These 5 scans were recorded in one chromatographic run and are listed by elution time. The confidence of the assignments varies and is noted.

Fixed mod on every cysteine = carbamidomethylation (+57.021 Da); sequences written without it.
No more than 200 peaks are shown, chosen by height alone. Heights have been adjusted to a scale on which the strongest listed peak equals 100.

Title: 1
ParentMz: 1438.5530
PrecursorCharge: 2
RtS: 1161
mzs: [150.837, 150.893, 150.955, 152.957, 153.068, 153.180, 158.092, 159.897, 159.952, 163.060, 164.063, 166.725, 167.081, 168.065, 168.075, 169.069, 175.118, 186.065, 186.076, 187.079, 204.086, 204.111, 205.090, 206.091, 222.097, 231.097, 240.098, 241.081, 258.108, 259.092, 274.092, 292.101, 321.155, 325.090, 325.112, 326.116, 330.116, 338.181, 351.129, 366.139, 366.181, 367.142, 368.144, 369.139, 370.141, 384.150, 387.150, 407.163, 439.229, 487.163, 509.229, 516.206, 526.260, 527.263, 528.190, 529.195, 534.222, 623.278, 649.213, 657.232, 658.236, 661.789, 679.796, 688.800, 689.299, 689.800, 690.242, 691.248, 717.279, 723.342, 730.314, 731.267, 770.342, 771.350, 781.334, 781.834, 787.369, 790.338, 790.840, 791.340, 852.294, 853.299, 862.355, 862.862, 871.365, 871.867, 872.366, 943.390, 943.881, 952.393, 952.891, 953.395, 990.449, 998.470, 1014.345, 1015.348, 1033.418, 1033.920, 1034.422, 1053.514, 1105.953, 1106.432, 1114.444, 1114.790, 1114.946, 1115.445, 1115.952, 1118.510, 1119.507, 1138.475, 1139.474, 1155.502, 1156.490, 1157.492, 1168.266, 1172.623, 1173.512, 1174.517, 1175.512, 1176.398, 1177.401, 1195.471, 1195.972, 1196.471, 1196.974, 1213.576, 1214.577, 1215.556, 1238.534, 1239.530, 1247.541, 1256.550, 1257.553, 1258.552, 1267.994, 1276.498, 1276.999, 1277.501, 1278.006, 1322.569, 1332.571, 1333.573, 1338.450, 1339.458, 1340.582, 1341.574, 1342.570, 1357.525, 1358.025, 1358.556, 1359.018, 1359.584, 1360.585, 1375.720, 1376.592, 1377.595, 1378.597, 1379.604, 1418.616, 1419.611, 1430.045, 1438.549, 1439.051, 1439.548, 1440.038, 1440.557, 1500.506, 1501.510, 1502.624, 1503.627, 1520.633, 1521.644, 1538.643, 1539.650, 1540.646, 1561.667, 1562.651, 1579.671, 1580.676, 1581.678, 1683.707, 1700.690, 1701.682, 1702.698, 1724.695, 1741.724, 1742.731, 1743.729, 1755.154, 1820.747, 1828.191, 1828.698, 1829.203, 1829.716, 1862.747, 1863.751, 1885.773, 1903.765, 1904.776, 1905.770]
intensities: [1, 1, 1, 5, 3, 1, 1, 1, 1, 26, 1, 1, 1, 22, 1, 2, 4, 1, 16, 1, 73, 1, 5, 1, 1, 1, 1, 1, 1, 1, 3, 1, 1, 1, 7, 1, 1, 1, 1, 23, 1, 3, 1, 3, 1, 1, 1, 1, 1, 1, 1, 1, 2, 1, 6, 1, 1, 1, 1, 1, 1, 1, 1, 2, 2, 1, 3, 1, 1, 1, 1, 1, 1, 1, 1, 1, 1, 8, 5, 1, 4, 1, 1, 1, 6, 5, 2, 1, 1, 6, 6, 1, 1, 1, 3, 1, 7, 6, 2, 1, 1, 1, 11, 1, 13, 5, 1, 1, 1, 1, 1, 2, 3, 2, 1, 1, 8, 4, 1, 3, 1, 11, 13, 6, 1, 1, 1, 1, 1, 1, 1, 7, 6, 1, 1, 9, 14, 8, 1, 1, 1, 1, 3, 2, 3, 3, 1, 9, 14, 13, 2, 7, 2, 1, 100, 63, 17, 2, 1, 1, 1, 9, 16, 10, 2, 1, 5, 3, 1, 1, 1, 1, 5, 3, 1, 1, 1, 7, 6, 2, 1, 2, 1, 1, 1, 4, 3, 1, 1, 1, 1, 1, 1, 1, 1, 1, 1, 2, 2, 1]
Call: EEQFN(HexNAc2Hex8)STYR
Reliability: 90%
Peak labels: 1376.592 -> Y1, 204.086 -> HexNAc, 1377.595 -> Y1 isotope, 366.139 -> HexHexNAc, 168.065 -> HexNAc-2H2O, 1378.597 -> Y1 2nd isotope, 186.076 -> HexNAc-H2O, 1439.051 -> prec^2+ isotope, 1439.548 -> prec^2+ 2nd isotope, 1438.549 -> prec^2+, 1173.512 -> Y0, 790.338 -> Y2^2+, 1579.671 -> Y2, 1033.418 -> Y5^2+, 1033.920 -> Y5^2+ isotope, 952.891 -> Y4^2+ isotope, 528.190 -> Hex2HexNAc, 952.393 -> Y4^2+, 871.365 -> Y3^2+, 1580.676 -> Y2 isotope, 871.867 -> Y3^2+ isotope, 790.840 -> Y2^2+ isotope, 205.090 -> HexNAc isotope, 1741.724 -> Y3, 1174.517 -> Y0 isotope, 175.118 -> y1, 1742.731 -> Y3 isotope, 367.142 -> HexHexNAc isotope, 369.139 -> b3-18, 1904.776 -> Y4 isotope, 526.260 -> y4, 1581.678 -> Y2 2nd isotope, 1903.765 -> Y4, 1440.038 -> prec^2+ 3rd isotope, 1379.604 -> Y1 3rd isotope, 688.800 -> Y1^2+, 1034.422 -> Y5^2+ 2nd isotope, 169.069 -> HexNAc-2H2O isotope, 872.366 -> Y3^2+ 2nd isotope, 689.299 -> Y1^2+ isotope, 791.340 -> Y2^2+ 2nd isotope, 953.395 -> Y4^2+ 2nd isotope, 1743.729 -> Y3 2nd isotope, 338.181 -> y2, 529.195 -> Hex2HexNAc isotope, 439.229 -> y3, 187.079 -> HexNAc-H2O isotope, 1175.512 -> Y0 2nd isotope, 1905.770 -> Y4 2nd isotope, 368.144 -> HexHexNAc 2nd isotope, 689.800 -> Y1^2+ 2nd isotope, 206.091 -> HexNAc 2nd isotope, 240.098 -> internal EQ-18, 370.141 -> b3-18 isotope, 258.108 -> internal EQ, 527.263 -> y4 isotope

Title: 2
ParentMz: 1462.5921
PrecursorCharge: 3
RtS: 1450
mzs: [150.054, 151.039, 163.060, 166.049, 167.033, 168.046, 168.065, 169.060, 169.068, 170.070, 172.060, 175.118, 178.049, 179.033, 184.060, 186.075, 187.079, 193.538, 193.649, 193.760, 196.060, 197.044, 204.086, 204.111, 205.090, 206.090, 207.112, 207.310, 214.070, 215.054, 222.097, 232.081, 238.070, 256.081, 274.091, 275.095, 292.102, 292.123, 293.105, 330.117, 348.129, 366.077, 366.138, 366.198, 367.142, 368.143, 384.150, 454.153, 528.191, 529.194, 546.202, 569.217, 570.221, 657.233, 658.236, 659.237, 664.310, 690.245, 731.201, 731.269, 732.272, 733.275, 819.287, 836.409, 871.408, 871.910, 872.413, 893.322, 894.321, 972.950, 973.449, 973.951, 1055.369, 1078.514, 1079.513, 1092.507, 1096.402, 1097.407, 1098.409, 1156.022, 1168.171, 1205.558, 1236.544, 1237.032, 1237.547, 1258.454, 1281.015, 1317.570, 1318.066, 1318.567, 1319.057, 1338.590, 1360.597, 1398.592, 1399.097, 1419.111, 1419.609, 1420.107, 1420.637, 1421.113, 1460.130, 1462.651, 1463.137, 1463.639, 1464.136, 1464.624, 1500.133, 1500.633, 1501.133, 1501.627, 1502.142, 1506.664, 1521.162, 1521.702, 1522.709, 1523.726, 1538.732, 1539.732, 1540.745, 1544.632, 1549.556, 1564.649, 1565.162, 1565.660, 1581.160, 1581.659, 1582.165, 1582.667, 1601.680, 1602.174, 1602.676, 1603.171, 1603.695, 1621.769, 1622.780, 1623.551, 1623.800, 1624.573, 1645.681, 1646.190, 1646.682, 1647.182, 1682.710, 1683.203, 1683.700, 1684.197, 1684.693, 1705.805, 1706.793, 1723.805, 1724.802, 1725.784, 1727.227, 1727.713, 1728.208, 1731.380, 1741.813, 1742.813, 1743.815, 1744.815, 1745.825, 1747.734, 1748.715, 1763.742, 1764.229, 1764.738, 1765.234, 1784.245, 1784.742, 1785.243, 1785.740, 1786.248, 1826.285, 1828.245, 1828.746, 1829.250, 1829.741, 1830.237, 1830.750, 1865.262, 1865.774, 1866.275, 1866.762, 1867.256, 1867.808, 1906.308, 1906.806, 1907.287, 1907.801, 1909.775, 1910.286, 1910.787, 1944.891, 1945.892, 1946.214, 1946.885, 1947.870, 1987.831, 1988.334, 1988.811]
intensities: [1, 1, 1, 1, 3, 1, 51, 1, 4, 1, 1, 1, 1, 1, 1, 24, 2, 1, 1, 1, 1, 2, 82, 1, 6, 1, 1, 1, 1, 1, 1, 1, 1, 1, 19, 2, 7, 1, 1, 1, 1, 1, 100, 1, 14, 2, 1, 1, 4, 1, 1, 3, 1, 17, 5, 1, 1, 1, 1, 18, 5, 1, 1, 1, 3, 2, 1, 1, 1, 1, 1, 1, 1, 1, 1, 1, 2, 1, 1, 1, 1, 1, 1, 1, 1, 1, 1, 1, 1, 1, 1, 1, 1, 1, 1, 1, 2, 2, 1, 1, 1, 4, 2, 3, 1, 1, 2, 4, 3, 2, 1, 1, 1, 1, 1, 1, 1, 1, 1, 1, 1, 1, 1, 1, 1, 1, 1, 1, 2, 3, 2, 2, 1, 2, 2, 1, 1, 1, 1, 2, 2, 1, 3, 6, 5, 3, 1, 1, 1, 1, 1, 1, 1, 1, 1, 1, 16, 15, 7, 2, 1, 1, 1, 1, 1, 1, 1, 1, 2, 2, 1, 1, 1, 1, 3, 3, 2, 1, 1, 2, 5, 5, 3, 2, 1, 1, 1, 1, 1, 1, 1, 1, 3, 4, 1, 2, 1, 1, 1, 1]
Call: unassigned

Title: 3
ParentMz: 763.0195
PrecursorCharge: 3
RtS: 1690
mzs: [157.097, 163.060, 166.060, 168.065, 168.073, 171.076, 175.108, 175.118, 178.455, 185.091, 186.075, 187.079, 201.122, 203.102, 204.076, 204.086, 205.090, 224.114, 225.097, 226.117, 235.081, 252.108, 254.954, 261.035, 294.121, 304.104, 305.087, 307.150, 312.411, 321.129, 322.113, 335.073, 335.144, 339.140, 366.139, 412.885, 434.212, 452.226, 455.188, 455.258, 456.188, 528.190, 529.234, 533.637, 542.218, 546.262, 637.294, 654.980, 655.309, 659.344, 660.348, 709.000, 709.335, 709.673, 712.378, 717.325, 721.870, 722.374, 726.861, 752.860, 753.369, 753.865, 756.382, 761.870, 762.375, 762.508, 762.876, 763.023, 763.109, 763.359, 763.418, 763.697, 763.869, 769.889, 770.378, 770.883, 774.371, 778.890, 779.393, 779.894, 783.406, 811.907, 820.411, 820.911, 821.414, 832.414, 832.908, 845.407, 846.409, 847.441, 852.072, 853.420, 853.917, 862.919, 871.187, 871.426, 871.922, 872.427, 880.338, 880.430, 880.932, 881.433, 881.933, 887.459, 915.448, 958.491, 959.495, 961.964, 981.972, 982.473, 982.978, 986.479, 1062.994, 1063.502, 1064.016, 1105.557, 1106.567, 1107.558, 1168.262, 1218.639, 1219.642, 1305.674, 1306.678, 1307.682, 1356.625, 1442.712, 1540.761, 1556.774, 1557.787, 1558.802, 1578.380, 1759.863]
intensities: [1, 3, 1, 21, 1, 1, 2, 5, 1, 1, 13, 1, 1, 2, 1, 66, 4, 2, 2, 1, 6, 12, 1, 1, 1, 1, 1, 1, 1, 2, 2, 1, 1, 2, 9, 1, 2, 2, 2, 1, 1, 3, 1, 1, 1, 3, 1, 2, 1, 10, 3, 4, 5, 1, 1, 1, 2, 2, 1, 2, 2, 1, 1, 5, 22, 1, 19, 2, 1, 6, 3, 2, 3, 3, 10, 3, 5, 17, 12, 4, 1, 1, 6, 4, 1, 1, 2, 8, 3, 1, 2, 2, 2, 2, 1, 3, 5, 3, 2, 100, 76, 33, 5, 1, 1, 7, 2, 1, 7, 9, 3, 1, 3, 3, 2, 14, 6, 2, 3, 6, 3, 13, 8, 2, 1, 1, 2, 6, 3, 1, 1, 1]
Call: N(HexNAc2Hex2)HSIFLADINQER
Reliability: 90%
Peak labels: 880.430 -> b8-18, 204.086 -> HexNAc, 881.433 -> b8-18 isotope, 168.065 -> HexNAc-2H2O, 778.890 -> Y0^2+, 1105.557 -> y9, 186.075 -> HexNAc-H2O, 1305.674 -> y11, 252.108 -> b2, 779.393 -> Y0^2+ isotope, 659.344 -> y5, 366.139 -> HexHexNAc, 982.473 -> Y2^2+ isotope, 1306.678 -> y11 isotope, 845.407 -> y7, 981.972 -> Y2^2+, 958.491 -> y8, 1218.639 -> y10, 235.081 -> b2-17, 1556.774 -> Y0, 1106.567 -> y9 isotope, 709.335 -> Y3^3+ isotope, 774.371 -> y6, 175.118 -> y1, 205.090 -> HexNAc isotope, 709.000 -> Y3^3+, 779.894 -> Y0^2+ 2nd isotope, 660.348 -> y5 isotope, 1063.502 -> Y3^2+ isotope, 1557.787 -> Y0 isotope, 528.190 -> Hex2HexNAc, 846.409 -> y7 isotope, 1219.642 -> y10 isotope, 982.978 -> Y2^2+ 2nd isotope, 546.262 -> y4, 1062.994 -> Y3^2+, 434.212 -> b4-18, 721.870 -> y12^2+, 339.140 -> b3, 959.495 -> y8 isotope, 224.114 -> a2, 322.113 -> b3-17, 1307.682 -> y11 2nd isotope, 722.374 -> y12^2+ isotope, 321.129 -> b3-18, 225.097 -> internal HS, 654.980 -> Y2^3+, 452.226 -> b4, 1558.802 -> Y0 2nd isotope, 712.378 -> b6, 655.309 -> Y2^3+ isotope, 709.673 -> Y3^3+ 2nd isotope, 783.406 -> b7, 1759.863 -> Y1, 201.122 -> internal SI, 529.234 -> y4-17, 187.079 -> HexNAc-H2O isotope

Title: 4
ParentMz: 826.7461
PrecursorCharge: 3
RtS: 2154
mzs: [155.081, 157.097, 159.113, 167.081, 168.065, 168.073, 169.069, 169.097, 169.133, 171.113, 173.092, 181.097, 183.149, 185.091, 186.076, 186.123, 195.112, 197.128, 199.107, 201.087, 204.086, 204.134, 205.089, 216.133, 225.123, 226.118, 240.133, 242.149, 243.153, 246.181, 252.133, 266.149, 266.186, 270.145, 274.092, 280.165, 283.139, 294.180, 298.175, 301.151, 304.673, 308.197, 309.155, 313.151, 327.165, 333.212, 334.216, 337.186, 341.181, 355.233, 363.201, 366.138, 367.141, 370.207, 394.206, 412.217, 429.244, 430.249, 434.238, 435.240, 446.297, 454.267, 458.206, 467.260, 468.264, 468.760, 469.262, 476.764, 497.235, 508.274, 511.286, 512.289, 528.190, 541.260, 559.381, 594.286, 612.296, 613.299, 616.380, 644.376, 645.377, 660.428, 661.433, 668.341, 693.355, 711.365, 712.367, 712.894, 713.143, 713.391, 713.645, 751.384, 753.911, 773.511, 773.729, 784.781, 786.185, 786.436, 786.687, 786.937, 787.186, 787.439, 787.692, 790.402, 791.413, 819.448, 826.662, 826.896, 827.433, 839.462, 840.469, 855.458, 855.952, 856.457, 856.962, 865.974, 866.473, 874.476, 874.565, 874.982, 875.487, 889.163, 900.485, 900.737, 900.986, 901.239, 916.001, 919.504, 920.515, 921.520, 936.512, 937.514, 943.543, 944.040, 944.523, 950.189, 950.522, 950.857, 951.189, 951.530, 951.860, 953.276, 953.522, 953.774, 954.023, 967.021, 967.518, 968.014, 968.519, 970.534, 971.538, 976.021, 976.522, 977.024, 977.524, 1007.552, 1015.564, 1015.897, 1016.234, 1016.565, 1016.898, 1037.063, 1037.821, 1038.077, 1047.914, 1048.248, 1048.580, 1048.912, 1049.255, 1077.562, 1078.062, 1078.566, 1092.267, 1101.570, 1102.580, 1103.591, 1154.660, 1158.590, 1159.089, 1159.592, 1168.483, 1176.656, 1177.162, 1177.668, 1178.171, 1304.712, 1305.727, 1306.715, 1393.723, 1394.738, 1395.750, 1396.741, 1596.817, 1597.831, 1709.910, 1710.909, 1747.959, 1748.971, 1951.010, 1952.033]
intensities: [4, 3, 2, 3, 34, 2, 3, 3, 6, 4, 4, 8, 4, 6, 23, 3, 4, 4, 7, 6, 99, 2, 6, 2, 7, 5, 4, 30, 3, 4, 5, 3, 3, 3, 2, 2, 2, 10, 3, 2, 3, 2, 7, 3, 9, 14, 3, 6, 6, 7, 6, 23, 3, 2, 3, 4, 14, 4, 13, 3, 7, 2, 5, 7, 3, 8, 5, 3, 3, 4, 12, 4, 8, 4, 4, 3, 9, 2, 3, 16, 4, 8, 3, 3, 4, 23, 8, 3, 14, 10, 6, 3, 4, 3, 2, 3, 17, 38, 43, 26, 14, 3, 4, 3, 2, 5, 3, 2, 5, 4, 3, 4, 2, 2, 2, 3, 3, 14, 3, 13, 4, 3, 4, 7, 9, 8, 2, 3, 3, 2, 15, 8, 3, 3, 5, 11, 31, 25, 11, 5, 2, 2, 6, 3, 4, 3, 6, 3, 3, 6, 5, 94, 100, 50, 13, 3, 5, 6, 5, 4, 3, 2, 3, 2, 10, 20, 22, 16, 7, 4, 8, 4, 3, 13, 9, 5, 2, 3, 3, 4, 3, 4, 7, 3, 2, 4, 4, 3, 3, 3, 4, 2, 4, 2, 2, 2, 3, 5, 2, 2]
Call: LQLSNGN(HexNAc2Hex2)M(ox)TLTLLSVK
Reliability: 90%
Peak labels: 976.522 -> Y1^2+ isotope, 204.086 -> HexNAc, 976.021 -> Y1^2+, 977.024 -> Y1^2+ 2nd isotope, 168.065 -> HexNAc-2H2O, 242.149 -> b2, 366.138 -> HexHexNAc, 186.076 -> HexNAc-H2O, 874.476 -> Y0^2+, 333.212 -> y3, 977.524 -> Y1^2+ 3rd isotope, 874.982 -> Y0^2+ isotope, 1078.062 -> Y2^2+ isotope, 528.190 -> Hex2HexNAc, 660.428 -> y6, 355.233 -> b3, 446.297 -> y4, 225.123 -> b2-17, 205.089 -> HexNAc isotope, 1748.971 -> Y0 isotope, 559.381 -> y5, 1159.592 -> Y3^2+ 2nd isotope, 246.181 -> y2, 1395.750 -> y13 2nd isotope, 875.487 -> Y0^2+ 2nd isotope, 1078.566 -> Y2^2+ 2nd isotope, 753.911 -> y14^2+, 1077.562 -> Y2^2+, 1158.590 -> Y3^2+, 1159.089 -> Y3^2+ isotope, 773.511 -> y7, 874.565 -> y8, 1393.723 -> y13, 1747.959 -> Y0, 243.153 -> b2 isotope, 334.216 -> y3 isotope, 367.141 -> HexHexNAc isotope, 169.069 -> HexNAc-2H2O isotope, 1394.738 -> y13 isotope, 661.433 -> y6 isotope, 1396.741 -> y13 3rd isotope

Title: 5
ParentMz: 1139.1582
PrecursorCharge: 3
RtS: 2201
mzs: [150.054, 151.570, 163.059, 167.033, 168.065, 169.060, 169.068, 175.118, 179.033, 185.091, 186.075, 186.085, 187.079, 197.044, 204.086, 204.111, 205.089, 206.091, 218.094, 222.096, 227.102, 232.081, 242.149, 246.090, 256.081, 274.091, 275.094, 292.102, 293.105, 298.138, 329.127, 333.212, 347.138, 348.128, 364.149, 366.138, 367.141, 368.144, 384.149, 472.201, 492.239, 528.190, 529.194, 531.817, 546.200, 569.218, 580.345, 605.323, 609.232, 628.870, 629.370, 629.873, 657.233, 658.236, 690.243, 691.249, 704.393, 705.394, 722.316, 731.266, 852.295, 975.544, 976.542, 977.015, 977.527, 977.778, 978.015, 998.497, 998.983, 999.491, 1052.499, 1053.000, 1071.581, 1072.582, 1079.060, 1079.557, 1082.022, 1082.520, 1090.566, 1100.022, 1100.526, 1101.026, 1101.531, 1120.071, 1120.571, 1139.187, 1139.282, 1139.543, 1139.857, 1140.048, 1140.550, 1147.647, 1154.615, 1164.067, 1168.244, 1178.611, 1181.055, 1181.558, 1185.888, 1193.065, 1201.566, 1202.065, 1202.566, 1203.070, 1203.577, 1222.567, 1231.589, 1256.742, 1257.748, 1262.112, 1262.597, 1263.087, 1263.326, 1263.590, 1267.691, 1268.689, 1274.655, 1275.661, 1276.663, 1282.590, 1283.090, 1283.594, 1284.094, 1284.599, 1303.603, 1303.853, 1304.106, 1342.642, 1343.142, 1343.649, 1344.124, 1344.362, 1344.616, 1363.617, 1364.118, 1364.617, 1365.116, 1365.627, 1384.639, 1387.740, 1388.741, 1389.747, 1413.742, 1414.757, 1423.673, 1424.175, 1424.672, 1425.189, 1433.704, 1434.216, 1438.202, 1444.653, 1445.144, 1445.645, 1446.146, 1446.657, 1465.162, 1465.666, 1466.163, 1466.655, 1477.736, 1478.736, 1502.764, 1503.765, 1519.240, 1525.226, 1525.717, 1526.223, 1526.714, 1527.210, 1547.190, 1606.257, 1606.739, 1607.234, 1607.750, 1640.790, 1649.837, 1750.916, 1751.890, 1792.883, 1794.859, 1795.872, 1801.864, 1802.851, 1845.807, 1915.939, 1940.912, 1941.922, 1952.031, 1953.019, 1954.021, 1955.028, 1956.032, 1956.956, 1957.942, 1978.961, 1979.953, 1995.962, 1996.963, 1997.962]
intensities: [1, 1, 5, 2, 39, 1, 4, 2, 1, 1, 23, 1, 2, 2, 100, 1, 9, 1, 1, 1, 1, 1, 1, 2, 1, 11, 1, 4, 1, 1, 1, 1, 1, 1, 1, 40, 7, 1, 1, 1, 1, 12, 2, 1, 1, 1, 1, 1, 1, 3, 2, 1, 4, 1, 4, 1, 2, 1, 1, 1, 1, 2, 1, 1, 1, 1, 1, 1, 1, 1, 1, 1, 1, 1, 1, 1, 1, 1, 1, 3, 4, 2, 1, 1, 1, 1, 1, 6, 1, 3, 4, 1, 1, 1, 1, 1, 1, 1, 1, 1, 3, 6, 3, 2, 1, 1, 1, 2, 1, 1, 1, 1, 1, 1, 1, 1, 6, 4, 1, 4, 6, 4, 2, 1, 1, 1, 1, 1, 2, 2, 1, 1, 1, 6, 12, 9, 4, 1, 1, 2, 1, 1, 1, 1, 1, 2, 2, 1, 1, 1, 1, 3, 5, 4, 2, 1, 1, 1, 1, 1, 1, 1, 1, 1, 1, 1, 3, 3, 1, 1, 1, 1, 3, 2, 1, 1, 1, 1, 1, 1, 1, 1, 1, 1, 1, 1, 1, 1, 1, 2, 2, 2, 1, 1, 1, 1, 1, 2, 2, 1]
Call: no peptide assigned

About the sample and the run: Proteins digested either in solution (ISD) or by protein aggregation capture (PAC); optional plasma pretreatments coded SMSC and RPR; LC-MS/MS proteomics. Proteolysis: trypsin. Fragmentation technique: HCD.